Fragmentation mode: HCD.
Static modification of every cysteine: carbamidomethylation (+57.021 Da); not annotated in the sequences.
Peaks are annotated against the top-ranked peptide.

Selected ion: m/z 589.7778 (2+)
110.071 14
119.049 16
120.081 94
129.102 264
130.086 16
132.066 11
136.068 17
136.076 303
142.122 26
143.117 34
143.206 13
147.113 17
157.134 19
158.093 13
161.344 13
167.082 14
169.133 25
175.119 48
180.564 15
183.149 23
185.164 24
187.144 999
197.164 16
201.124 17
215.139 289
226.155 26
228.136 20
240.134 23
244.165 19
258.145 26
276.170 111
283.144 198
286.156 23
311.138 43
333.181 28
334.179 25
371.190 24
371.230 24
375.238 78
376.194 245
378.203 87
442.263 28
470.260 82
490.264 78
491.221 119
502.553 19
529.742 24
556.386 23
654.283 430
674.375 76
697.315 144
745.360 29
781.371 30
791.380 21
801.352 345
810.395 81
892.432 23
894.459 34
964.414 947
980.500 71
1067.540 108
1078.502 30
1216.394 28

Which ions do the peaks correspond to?
m/z 175.119: y1 +R
m/z 376.194: y3 +SN
m/z 491.221: y4 +N[+0.9840]
m/z 654.283: y5 +Y
m/z 801.352: y6 +F
m/z 964.414: y7 +Y
m/z 215.139: b2 +TI
m/z 378.203: b3 +Y
m/z 158.093: y1-NH3
m/z 187.144: a2
m/z 283.144: internal YF-CO
m/z 311.138: internal YF
m/z 120.081: immonium F
m/z 136.076: immonium Y

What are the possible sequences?
TIYFYN[+0.9840]SNR
Conf.: near certain, 98%

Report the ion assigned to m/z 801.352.
Peak at m/z 801.352, assigned y6: the last 6 residues (FYNSNR), charge 1+.

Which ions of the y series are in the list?
y1, y3, y4, y5, y6 and y7.